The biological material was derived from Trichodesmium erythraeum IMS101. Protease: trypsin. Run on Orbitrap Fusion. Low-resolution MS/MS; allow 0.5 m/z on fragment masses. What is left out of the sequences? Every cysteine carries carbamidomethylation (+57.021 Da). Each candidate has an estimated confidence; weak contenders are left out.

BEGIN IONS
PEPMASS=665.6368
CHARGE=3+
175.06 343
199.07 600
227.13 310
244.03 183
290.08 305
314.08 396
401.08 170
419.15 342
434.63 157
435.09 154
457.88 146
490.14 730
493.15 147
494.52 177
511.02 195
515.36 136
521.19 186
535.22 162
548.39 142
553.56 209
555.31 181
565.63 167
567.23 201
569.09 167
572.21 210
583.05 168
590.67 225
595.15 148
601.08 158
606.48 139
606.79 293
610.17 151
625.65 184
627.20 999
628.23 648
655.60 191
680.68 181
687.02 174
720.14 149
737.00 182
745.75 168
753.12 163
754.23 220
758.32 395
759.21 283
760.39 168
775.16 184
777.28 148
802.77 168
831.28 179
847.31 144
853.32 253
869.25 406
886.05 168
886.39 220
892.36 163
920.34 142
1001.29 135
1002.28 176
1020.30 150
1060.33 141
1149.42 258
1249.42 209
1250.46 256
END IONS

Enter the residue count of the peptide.
16 residues long.

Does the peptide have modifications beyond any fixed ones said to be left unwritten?
Yes, it is modified: oxidation on M3.

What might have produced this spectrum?
#1 ILM[+15.9949]DKETFDQMHAEDR, 0.99

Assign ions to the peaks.
y1 = 175.06, a2 = 199.07, b2 = 227.13, y2 = 290.08, y5^2 = 314.08, y3-18 = 401.08, y3 = 419.15, y4 = 490.14, b9^2 = 555.31, y5-17 or b10-18^2 = 610.17, y5 = 627.20, y6 = 758.32, b7 = 847.31, b14^2 = 853.32, y7 = 886.39, y8 = 1001.29, y10 = 1249.42

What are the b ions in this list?
b2, b7, b9 and b14.